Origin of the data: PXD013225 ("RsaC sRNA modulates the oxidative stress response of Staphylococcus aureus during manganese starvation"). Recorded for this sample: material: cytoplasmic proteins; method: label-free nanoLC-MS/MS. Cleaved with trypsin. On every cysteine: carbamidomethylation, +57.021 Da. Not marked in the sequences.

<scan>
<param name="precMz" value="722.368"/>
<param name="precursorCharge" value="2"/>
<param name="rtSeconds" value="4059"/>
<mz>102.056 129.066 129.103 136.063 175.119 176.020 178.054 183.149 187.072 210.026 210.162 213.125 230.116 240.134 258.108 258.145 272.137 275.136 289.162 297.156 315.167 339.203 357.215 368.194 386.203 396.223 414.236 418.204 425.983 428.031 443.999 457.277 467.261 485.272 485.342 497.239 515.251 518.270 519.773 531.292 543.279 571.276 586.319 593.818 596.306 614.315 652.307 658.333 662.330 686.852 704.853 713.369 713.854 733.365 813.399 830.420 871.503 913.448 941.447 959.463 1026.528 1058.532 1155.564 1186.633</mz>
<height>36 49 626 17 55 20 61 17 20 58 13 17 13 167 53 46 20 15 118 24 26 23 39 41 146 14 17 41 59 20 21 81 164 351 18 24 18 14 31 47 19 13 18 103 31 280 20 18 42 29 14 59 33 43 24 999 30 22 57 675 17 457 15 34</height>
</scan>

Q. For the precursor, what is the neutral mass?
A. The m/z less the proton mass (1.00728), all multiplied by 2, is 1442.721 Da.

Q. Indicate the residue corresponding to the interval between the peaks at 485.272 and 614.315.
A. The gap is 129.043, which matches glutamate (E), residue mass 129.043.

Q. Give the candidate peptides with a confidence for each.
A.
1. AGEKVEPAMIENR, probability 0.99

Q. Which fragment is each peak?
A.
- 830.420: y7
- 959.463: y8
- 1058.532: y9
- 485.272: b5
- 614.315: b6
- 240.134: int EK-H2O
- 467.261: b5-H2O
- 386.203: b4
- 289.162: y2
- 593.818: y10²⁺
- 457.277: a5
- 713.369: precursor-H2O²⁺
- 941.447: y8-H2O
- 175.119: y1
- 258.108: b3
- 129.066: b2
- 531.292: y4
- 258.145: int EK
- 733.365: y6
- 662.330: y5
- 368.194: b4-H2O
- 418.204: y3
- 357.215: int EKV
- 102.056: imm(E)
- 1186.633: y10
- 713.854: precursor-NH3²⁺
- 596.306: b6-H2O
- 686.852: y12²⁺
- 315.167: int GEK
- 297.156: int GEK-H2O
- 813.399: y7-NH3
- 339.203: int EKV-H2O
- 913.448: b9
- 187.072: int GE
- 272.137: y2-NH3
- 586.319: a6
- 658.333: y11²⁺
- 1026.528: b10
- 414.236: int GEKV
- 1155.564: b11
- 230.116: a3

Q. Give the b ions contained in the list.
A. b2, b3, b4, b5, b6, b9, b10 and b11.

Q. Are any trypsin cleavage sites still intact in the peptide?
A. 1 skipped, after K4.

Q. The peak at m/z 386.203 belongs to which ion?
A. That peak, m/z 386.203, is b4: the first 4 residues (AGEK), charge 1+.